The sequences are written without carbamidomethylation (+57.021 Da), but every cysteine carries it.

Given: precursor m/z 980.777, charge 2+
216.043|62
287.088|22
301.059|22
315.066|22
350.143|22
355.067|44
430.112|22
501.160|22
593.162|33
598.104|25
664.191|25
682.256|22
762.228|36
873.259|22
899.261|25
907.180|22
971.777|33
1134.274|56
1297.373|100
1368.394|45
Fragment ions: a1 = 216.043; b2 = 301.059; b4 = 593.162; b5 = 664.191; y4 = 762.228; y5-H2O = 873.259; precursor-H2O²⁺ = 971.777; y6 = 1134.274; y7 = 1297.373; y8 = 1368.394
Candidate sequences:
#1 Y[Phospho]GEYAYY[Phospho]EY[Phospho]EY[Phospho]K [favoured, 65%]
#2 Y[Phospho]GEYAY[Phospho]YEY[Phospho]EY[Phospho]K [outside chance, 5%]
#3 Y[Phospho]GEYAY[Phospho]Y[Phospho]EY[Phospho]EYK [outside chance, 5%]
Precursor neutral mass: 1959.539 Da

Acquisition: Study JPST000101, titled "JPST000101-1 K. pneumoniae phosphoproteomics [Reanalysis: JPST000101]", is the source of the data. This sample is of Klebsiella pneumoniae origin. The sample was digested using trypsin. Instrument for these spectra: TripleTOF 5600.